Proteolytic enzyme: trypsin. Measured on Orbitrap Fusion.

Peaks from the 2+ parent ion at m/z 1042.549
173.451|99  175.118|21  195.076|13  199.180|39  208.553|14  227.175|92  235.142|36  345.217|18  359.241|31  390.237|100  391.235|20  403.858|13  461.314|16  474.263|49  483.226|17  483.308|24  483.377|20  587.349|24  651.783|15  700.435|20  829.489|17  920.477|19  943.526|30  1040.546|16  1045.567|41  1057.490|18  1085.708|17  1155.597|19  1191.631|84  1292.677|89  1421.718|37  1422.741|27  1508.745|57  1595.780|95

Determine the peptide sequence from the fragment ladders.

From precursor m/z 1042.549 and charge 2+, the neutral mass comes to 2083.083 Da.

From the C-terminus, the y series, with water plus one proton (19.018) as its origin:
y1 175.118: +156.100 = R
y3 359.241: +184.123 = maybe A + L/I; order not shown
y4 474.263: +115.022 = D
y5 587.349: +113.086 = L/I
y6 700.435: +113.086 = L/I
y7 829.489: +129.054 = E
y8 943.526: +114.037 = N
y10 1191.631: +248.105 = maybe F + T; order not shown
y11 1292.677: +101.046 = T
y12 1421.718: +129.041 = E
y13 1508.745: +87.027 = S
y14 1595.780: +87.035 = S
Whole peptide (MH+) minus the last y ion: 488.31 = a stretch of undetermined residues

b-ion series, N-terminus onward, starting at 1.007 (a proton):
b2 227.175: +226.168 = a gap consistent with L/I + L/I
b3 390.237: +163.062 = Y
b? 1040.546: +650.309 = a stretch of undetermined residues

From b 390.237, y 1595.780 and the neutral mass: 99.08 = V
From b 1040.546, y 1191.631 and the neutral mass: 147.08 = F
From b 1040.546, y 943.526 and the neutral mass: 101.03 = T

What the steps support is [226.168 Da]YVSSETFTNELLD[184.123 Da]R; they leave the rest open. L is written for L/I.

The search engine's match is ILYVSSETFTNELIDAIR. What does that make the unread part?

Gap 226.168 -> IL (226.168)
Gap 184.123 -> AI (184.121)
Calculated mass 2083.084 Da; observed 2083.083 Da.

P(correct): 0.99
Peak annotations: y1 = 175.118, a2 = 199.180, b2 = 227.175, y3 = 359.241, b3 = 390.237, y4 = 474.263, y5 = 587.349, y6 = 700.435, y7 = 829.489, y8 = 943.526, b9 = 1040.546, y10 = 1191.631, y11 = 1292.677, y12 = 1421.718, y13 = 1508.745, y14 = 1595.780